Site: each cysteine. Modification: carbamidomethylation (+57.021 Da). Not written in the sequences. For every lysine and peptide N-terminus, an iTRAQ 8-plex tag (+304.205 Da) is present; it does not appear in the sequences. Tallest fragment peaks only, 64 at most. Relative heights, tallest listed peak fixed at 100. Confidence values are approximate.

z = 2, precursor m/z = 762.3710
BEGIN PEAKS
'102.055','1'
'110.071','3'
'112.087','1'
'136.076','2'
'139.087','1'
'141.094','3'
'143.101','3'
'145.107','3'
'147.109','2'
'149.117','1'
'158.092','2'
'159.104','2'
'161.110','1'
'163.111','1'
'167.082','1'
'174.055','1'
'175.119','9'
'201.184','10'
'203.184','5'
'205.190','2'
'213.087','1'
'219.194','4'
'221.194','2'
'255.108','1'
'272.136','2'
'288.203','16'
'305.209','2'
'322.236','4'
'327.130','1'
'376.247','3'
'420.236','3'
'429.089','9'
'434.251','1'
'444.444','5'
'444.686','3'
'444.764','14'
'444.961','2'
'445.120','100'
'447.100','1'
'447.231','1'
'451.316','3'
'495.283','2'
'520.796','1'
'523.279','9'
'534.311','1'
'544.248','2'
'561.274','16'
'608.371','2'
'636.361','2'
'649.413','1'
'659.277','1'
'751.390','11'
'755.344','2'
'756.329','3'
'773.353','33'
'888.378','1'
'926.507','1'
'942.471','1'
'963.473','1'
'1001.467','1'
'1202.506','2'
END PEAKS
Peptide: W[Dioxidation]LDPDNSANR - 0.90
PTMs: dioxidation on W1
Formula: C57[13C]7H98N19[15N]O23
Intensity explained: 33%
Cleavages seen: 6 of 9
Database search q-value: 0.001
Neutral mass: 1522.727 Da
Order not fixed by the main ion series: P4-D5, S7-N9
Fragment assignments:
- 112.087: R-17 immonium
- 158.092: y(1)-17
- 175.119: y(1)
- 272.136: y(2)-17
- 305.209: tag ion
- 327.130: int. PDN
- 444.686: y(8)^2
- 447.231: y(4)
- 495.283: a(1)
- 523.279: b(1)
- 544.248: y(5)-17
- 561.274: y(5)
- 608.371: a(2)
- 636.361: b(2)
- 659.277: y(6)-17
- 751.390: b(3)
- 755.344: y(7)-18
- 756.329: y(7)-17
- 773.353: y(7)
- 888.378: y(8)
- 963.473: b(5)
- 1001.467: y(9)

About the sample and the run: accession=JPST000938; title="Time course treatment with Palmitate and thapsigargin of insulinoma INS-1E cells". Sample: Rattus rattus. Recorded for this sample: material: INS-1E insulinoma cells; strain: INS-1E. Cleavage enzyme: trypsin. Tandem mass spectra were obtained on LTQ Orbitrap Velos by means of HCD fragmentation.